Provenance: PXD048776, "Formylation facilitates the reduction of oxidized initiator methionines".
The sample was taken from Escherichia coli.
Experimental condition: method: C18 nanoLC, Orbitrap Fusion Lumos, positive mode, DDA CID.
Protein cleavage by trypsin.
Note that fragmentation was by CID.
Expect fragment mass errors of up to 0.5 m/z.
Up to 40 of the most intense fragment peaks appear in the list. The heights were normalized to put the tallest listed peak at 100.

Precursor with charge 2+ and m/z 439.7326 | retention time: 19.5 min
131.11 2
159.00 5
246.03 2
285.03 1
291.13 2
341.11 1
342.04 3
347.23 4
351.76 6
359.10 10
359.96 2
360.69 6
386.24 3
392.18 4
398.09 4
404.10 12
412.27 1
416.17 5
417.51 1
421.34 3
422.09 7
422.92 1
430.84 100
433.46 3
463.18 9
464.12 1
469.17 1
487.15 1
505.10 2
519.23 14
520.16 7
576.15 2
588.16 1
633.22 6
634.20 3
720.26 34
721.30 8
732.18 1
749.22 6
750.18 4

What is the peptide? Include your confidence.
SASGLATSGK [secure]

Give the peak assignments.
y3 (291.13), y4 (392.18), y5 (463.18), y6 (576.15), y7 (633.22), y8 (720.26), y8 2+ (360.69), b2 (159.00), b5 (416.17), b6 (487.15), b5-H2O (398.09), a2 (131.11), prec-H2O 2+ (430.84), y5 isotope (464.12), y8 isotope (721.30)

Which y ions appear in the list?
y3, y4, y5, y6, y7 and y8.

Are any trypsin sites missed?
There are none.

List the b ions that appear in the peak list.
b2, b5 and b6.

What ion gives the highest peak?
m/z 430.84 is assigned as prec-H2O 2+, that is, the whole peptide after loss of water.